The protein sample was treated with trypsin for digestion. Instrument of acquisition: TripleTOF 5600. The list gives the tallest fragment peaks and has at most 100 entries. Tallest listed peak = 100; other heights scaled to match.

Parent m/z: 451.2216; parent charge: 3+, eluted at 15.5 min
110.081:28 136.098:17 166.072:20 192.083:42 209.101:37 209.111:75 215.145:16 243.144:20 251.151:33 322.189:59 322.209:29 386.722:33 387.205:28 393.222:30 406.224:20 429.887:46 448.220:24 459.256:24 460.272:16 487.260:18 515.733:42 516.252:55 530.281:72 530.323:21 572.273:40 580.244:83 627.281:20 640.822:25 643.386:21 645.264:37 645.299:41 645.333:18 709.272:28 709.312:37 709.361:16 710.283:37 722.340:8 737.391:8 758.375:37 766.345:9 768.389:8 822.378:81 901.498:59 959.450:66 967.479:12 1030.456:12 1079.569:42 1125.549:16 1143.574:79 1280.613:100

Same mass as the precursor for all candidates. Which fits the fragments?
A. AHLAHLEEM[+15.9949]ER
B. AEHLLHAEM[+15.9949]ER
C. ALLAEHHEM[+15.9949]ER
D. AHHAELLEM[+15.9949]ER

Candidate A: AHLAHLEEM[+15.9949]ER.

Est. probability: 0.99
Annotated peaks:
1280.613 y10
580.244 y4
822.378 y6
1143.574 y9
530.281 b5
959.450 y7
322.189 b3
429.887 prec-CH4SO(3+)
515.733 y8(2+)
572.273 y9(2+)
209.101 b2
758.375 y6-CH4SO
251.151 int HL
386.722 b7(2+)
393.222 b4
387.205 y3-CH4SO
709.272 y5
640.822 y10(2+)
459.256 int HLAH
643.386 b6
1125.549 y9-H2O
1030.456 y8